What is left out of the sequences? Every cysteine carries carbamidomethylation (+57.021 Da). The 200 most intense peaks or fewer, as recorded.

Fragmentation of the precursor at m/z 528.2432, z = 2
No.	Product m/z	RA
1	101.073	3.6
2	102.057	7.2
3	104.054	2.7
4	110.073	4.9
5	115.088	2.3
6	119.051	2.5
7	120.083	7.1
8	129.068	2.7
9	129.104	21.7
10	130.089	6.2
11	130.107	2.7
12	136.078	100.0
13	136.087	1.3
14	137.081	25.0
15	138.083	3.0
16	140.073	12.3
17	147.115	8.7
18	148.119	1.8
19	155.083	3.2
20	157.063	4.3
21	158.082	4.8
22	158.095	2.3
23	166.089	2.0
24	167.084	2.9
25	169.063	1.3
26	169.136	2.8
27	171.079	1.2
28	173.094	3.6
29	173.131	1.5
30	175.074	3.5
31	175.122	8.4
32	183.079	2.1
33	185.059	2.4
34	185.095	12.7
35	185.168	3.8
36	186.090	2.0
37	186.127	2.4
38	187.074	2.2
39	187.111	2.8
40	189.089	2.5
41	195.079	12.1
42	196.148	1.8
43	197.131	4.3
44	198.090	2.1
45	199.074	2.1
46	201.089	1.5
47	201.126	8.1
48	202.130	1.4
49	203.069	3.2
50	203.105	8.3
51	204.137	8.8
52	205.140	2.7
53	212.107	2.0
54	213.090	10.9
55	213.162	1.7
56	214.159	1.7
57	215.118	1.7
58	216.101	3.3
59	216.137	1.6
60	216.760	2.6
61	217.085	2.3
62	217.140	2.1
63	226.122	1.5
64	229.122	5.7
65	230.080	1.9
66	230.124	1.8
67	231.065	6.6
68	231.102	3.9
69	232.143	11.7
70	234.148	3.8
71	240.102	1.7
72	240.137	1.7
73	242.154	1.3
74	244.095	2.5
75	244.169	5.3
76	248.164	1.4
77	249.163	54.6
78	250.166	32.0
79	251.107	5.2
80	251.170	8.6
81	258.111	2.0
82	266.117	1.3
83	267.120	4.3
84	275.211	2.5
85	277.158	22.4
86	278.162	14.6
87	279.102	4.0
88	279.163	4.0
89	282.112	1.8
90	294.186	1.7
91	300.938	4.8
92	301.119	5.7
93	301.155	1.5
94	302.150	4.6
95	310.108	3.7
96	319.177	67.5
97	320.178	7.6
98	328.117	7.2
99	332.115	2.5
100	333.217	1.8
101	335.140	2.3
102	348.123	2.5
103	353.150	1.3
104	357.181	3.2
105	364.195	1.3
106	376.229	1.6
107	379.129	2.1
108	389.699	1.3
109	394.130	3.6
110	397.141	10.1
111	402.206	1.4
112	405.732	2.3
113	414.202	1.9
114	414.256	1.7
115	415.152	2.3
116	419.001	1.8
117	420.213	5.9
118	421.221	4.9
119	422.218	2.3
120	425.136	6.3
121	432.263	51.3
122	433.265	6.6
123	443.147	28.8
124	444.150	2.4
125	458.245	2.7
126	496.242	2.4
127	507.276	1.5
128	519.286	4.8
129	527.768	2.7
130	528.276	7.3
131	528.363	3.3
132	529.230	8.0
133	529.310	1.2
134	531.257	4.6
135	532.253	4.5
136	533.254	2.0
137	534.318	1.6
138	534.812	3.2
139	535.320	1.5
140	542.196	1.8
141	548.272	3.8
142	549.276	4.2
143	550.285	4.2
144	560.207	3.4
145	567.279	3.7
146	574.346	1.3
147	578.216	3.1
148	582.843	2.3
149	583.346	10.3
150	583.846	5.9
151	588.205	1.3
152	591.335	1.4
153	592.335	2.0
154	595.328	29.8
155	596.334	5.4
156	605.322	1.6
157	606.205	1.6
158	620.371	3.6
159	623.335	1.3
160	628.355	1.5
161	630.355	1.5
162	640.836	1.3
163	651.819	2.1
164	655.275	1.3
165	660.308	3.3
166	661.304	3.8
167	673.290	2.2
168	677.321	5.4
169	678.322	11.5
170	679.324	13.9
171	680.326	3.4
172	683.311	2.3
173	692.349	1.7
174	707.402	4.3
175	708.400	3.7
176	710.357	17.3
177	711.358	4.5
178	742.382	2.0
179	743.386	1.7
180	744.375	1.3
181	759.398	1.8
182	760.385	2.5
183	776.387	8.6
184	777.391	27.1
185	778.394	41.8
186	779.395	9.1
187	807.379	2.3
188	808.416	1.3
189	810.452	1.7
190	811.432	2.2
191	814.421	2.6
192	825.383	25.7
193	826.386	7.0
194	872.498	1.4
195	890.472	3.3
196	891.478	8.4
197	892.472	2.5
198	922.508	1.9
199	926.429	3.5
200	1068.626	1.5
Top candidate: ETDDYISGR (99%)
Formula: C43H66N12O19 | Precursor error: +14.3 ppm | Bonds covered: 8 of 8 | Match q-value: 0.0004
Assigned peaks: 175.122: y1 | 232.143: y2 | 319.177: y3 | 432.263: y4 | 595.328: y5 | 710.357: y6 | 825.383: y7 | 926.429: y8 | 231.102: b2 | 158.095: y1-NH3 | 215.118: y2-NH3 | 302.150: y3-NH3 | 414.256: y4-H2O | 692.349: y6-H2O | 807.379: y7-H2O | 213.090: b2-H2O | 328.117: b3-H2O | 443.147: b4-H2O | 102.057: a1 | 203.105: a2 | 173.131: int. IS-CO | 189.089: int. TD-CO | 199.074: int. TD-H2O | 201.126: int. IS | 203.069: int. DD-CO | 217.085: int. TD | 231.065: int. DD | 251.107: int. DY-CO | 279.102: int. DY | 332.115: int. TDD | 394.130: int. DDY | 136.078: imm(Y) | 137.081: imm(Y) iso1 | 138.083: imm(Y) iso2 | 202.130: int. IS iso1 | 320.178: y3 iso1 | 433.265: y4 iso1 | 444.150: b4-H2O iso1 | 596.334: y5 iso1 | 711.358: y6 iso1 | 826.386: y7 iso1
Probable second peptide in the scan: YLVEQTDGK (2+, m/z 526.77): 147.115: y1 | 204.137: y2 | 277.158: b2 | 376.229: b3 | 420.213: y4 | 548.272: y5 | 677.321: y6 | 776.387: y7

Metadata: The sample: material: bacterial cells; medium: meat simulation medium; time: exponential growth phase. Digestion protease: trypsin. The peptide ions were fragmented by HCD; the mass spectrometer was Q Exactive HF-X.